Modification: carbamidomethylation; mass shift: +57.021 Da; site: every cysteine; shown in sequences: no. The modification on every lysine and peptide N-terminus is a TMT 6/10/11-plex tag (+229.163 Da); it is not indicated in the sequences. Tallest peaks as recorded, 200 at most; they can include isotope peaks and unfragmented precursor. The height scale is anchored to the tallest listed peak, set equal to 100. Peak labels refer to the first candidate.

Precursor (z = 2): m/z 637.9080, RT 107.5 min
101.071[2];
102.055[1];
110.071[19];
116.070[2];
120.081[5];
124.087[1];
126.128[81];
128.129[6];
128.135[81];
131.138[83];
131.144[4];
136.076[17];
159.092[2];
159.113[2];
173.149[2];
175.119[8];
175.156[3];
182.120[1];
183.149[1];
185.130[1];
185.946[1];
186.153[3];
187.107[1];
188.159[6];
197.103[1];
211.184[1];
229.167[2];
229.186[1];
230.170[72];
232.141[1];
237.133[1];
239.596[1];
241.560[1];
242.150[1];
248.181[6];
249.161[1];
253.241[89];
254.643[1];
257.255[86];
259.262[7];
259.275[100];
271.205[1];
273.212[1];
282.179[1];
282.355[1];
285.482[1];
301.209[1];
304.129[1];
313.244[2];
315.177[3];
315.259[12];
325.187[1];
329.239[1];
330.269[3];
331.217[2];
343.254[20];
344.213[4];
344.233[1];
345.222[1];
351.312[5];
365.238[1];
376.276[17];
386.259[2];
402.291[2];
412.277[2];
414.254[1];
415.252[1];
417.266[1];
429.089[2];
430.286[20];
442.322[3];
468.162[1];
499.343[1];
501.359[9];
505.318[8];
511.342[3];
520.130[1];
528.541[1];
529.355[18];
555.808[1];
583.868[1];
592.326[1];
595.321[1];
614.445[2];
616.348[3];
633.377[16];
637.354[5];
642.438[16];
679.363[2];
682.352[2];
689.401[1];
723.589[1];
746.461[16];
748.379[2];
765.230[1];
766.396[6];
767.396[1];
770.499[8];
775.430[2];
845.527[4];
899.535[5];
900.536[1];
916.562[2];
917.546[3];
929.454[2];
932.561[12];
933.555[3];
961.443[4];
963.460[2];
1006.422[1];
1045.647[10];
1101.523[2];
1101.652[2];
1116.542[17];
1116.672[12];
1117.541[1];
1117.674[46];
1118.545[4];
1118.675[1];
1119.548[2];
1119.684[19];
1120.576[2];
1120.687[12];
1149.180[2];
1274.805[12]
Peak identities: y1 +K at 376.276, y2 +E at 505.318, y3 +Q at 633.377, y4 +I at 746.461, y5 +V at 845.527, y6 +S at 932.561, b1 +L at 343.254, b2 +S at 430.286, b3 +V at 529.355, b4 +I at 642.438, b5 +Q at 770.499, b6 +E at 899.535, y3-NH3 at 616.348, b2-H2O at 412.277, b3-H2O at 511.342, a1 at 315.259, a2 at 402.291, a3 at 501.359, a4 at 614.445, p at 1274.805, immonium Q at 101.071, immonium E at 102.055, tag ion at 230.170, reporter at 126.128, reporter at 128.129, reporter at 128.135, reporter at 131.138, reporter at 131.144, b6 13C at 900.536
Candidate: LSVIQEK, probability 99%
Modifications: only the fixed ones
Chemical formula: C52[13C]8H105N11[15N]2O16
Monoisotopic mass: 1273.8011 Da
Mass error: +0.2 ppm
Bonds covered: 6 of 6
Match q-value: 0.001
Measured neutral mass: 1273.801 Da
Order not shown by the fragments: none

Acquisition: Source species: Mytilus galloprovincialis. Proteolysis: trypsin. Spectra were acquired on LTQ Orbitrap Elite.